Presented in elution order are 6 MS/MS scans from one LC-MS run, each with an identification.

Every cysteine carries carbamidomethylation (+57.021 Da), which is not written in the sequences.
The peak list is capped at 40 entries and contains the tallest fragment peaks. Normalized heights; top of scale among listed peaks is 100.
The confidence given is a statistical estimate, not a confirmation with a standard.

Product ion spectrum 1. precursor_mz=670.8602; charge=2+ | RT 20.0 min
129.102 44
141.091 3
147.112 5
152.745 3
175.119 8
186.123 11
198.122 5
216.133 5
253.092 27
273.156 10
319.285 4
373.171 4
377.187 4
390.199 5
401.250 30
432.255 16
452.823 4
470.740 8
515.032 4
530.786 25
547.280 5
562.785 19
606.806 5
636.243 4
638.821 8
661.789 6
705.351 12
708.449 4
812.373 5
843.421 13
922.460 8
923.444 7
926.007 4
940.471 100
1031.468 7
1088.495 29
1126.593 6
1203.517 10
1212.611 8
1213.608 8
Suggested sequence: KSGKPPLQN(deam)NEK - highly likely, 85%; else KSGKPPLQ(deam)NNEK - less likely, 10%
Monoisotopic mass: 1339.7096 Da | Precursor error: -2.8 ppm | Order not fixed by the main ion series: P6-N9, N10-E11
Fragment assignments under the best match:
129.102 44 y1-H2O
141.091 3 unassigned
147.112 5 y1
152.745 3 unassigned
175.119 8 unassigned
186.123 11 int GK
198.122 5 b2-H2O
216.133 5 b2
253.092 27 unassigned
273.156 10 b3
319.285 4 unassigned
373.171 4 y3-NH3
377.187 4 unassigned
390.199 5 y3
401.250 30 b4
432.255 16 unassigned
452.823 4 unassigned
470.740 8 y8²⁺
515.032 4 unassigned
530.786 25 unassigned
547.280 5 unassigned
562.785 19 unassigned
606.806 5 unassigned
636.243 4 unassigned
638.821 8 unassigned
661.789 6 unassigned
705.351 12 unassigned
708.449 4 unassigned
812.373 5 unassigned
843.421 13 y7
922.460 8 y8-H2O
923.444 7 y8-NH3
926.007 4 unassigned
940.471 100 y8
1031.468 7 unassigned
1088.495 29 unassigned
1126.593 6 unassigned
1203.517 10 unassigned
1212.611 8 y11
1213.608 8 y11 isotope

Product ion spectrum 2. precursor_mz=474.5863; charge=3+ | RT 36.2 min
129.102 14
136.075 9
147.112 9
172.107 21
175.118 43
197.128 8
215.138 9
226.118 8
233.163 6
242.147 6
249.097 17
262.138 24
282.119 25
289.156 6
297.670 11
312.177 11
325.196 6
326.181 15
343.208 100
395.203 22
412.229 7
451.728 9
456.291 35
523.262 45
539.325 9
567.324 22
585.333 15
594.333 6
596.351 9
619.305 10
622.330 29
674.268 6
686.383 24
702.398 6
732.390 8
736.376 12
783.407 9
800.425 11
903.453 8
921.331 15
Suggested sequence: SGHLQVNTT(fo)LPAR - highly likely, 90%
Monoisotopic mass: 1420.7423 Da | Precursor error: -3.7 ppm | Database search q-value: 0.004 | Order not fixed by the main ion series: S1-H3, P11-A12
Fragment assignments:
129.102 14 unassigned
136.075 9 unassigned
147.112 9 unassigned
172.107 21 y3²⁺
175.118 43 y1
197.128 8 unassigned
215.138 9 unassigned
226.118 8 unassigned
233.163 6 unassigned
242.147 6 int LQ
249.097 17 unassigned
262.138 24 b5²⁺
282.119 25 b3
289.156 6 unassigned
297.670 11 unassigned
312.177 11 unassigned
325.196 6 y3-H2O
326.181 15 y3-NH3
343.208 100 y3
395.203 22 b4
412.229 7 unassigned
451.728 9 unassigned
456.291 35 y4
523.262 45 b5
539.325 9 unassigned
567.324 22 y5-H2O
585.333 15 y5
594.333 6 a6
596.351 9 unassigned
619.305 10 unassigned
622.330 29 b6
674.268 6 unassigned
686.383 24 y6
702.398 6 unassigned
732.390 8 unassigned
736.376 12 b7
783.407 9 unassigned
800.425 11 y7
903.453 8 unassigned
921.331 15 unassigned

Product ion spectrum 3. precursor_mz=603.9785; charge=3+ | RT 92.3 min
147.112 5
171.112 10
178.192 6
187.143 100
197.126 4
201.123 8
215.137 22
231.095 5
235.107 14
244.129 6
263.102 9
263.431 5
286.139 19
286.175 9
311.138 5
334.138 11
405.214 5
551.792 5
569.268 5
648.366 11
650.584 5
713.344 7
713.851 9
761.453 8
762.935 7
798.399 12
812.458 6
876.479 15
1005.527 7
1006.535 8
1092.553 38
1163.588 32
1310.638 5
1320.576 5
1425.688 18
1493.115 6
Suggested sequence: TIAVDFASEDIYD(-h2o)KIK - highly likely, 85%
Monoisotopic mass: 1808.9196 Da | Precursor error: -3.3 ppm | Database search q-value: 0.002 | Order not fixed by the main ion series: T1-I2, D5-F6, Y12-I15
Fragment assignments:
147.112 5 y1
171.112 10 int AV
178.192 6 unassigned
187.143 100 a2
197.126 4 b2-H2O
201.123 8 unassigned
215.137 22 b2
231.095 5 unassigned
235.107 14 int DF-CO
244.129 6 unassigned
263.102 9 int DF
263.431 5 unassigned
286.139 19 int AVD
286.175 9 b3
311.138 5 unassigned
334.138 11 int DFA
405.214 5 unassigned
551.792 5 unassigned
569.268 5 unassigned
648.366 11 y5
650.584 5 unassigned
713.344 7 y12²⁺
713.851 9 y12²⁺ isotope
761.453 8 y6
762.935 7 unassigned
798.399 12 y14²⁺
812.458 6 unassigned
876.479 15 y7
1005.527 7 y8
1006.535 8 y8 isotope
1092.553 38 y9
1163.588 32 y10
1310.638 5 unassigned
1320.576 5 unassigned
1425.688 18 y12
1493.115 6 unassigned

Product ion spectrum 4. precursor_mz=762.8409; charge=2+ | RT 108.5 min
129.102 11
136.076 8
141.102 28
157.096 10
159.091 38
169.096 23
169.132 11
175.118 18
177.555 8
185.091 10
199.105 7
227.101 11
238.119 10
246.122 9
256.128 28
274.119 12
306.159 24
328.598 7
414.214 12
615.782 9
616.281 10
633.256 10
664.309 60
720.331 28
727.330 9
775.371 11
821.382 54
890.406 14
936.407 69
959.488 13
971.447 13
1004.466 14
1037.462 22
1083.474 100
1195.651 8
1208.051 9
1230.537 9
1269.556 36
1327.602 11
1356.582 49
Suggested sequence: APSWFDTGLS(fo)EMR - highly likely, 85%
Monoisotopic mass: 1523.6715 Da | Precursor error: -2.8 ppm | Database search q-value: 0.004 | Order not fixed by the main ion series: G8-E11
Fragment assignments:
129.102 11 unassigned
136.076 8 unassigned
141.102 28 a2
157.096 10 int PS-CO
159.091 38 immonium W
169.096 23 b2
169.132 11 unassigned
175.118 18 y1
177.555 8 unassigned
185.091 10 int PS
199.105 7 unassigned
227.101 11 unassigned
238.119 10 b3-H2O
246.122 9 int SW-CO
256.128 28 b3
274.119 12 int SW
306.159 24 y2
328.598 7 unassigned
414.214 12 unassigned
615.782 9 unassigned
616.281 10 unassigned
633.256 10 unassigned
664.309 60 unassigned
720.331 28 y6
727.330 9 y12²⁺
775.371 11 unassigned
821.382 54 y7
890.406 14 unassigned
936.407 69 y8
959.488 13 unassigned
971.447 13 unassigned
1004.466 14 unassigned
1037.462 22 unassigned
1083.474 100 y9
1195.651 8 unassigned
1208.051 9 unassigned
1230.537 9 unassigned
1269.556 36 y10
1327.602 11 unassigned
1356.582 49 y11

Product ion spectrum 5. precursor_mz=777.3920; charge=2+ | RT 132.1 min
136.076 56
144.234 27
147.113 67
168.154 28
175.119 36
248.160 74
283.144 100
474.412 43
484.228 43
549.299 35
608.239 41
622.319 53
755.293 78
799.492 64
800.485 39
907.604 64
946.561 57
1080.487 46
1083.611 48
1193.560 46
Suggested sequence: FYCHFPDLLLTK - almost certain, 99%
Monoisotopic mass: 1552.7748 Da | Precursor error: -3.5 ppm | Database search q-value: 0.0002 | Order not fixed by the main ion series: F1-Y2, P6-L9
Fragment assignments:
136.076 56 immonium Y
144.234 27 unassigned
147.113 67 y1
168.154 28 unassigned
175.119 36 unassigned
248.160 74 y2
283.144 100 a2
474.412 43 unassigned
484.228 43 unassigned
549.299 35 unassigned
608.239 41 b4
622.319 53 y10²⁺
755.293 78 b5
799.492 64 y7
800.485 39 unassigned
907.604 64 unassigned
946.561 57 y8
1080.487 46 unassigned
1083.611 48 y9
1193.560 46 b9

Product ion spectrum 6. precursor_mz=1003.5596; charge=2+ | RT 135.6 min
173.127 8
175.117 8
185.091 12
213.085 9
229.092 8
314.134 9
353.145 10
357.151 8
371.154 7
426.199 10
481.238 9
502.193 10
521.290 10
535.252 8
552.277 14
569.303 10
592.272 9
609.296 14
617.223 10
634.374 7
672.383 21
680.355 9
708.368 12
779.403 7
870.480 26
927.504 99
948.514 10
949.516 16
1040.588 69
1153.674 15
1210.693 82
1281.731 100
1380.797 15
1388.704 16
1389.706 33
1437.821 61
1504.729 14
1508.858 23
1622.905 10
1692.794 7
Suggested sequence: GLVNNAGVAGIIGPTPWLTR - almost certain, 99%
Monoisotopic mass: 2005.1109 Da | Precursor error: -3.1 ppm | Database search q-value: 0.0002 | Order not fixed by the main ion series: G1-N4, P14-T15, P16-T19
Fragment assignments:
173.127 8 unassigned
175.117 8 y1
185.091 12 unassigned
213.085 9 unassigned
229.092 8 int NN
314.134 9 unassigned
353.145 10 unassigned
357.151 8 int NNAG
371.154 7 unassigned
426.199 10 unassigned
481.238 9 b5-NH3
502.193 10 unassigned
521.290 10 unassigned
535.252 8 unassigned
552.277 14 b6-NH3
569.303 10 b6
592.272 9 unassigned
609.296 14 b7-NH3
617.223 10 unassigned
634.374 7 unassigned
672.383 21 y5
680.355 9 unassigned
708.368 12 b8-NH3
779.403 7 b9-NH3
870.480 26 y7
927.504 99 y8
948.514 10 unassigned
949.516 16 b11-NH3
1040.588 69 y9
1153.674 15 y10
1210.693 82 y11
1281.731 100 y12
1380.797 15 y13
1388.704 16 unassigned
1389.706 33 unassigned
1437.821 61 y14
1504.729 14 unassigned
1508.858 23 y15
1622.905 10 y16
1692.794 7 unassigned

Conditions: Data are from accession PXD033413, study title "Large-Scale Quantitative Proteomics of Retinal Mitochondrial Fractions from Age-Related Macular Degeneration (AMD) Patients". The sample material stems from Homo sapiens. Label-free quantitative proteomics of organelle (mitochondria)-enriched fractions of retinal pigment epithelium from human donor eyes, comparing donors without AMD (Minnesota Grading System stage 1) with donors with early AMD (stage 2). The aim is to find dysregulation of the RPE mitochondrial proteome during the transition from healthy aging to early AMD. The sample: material: retinal pigment epithelium, organelle-enriched fraction; clinical group: early AMD (Minnesota Grading System stage 2). The protease used was trypsin. Spectrometer: Orbitrap Fusion Lumos.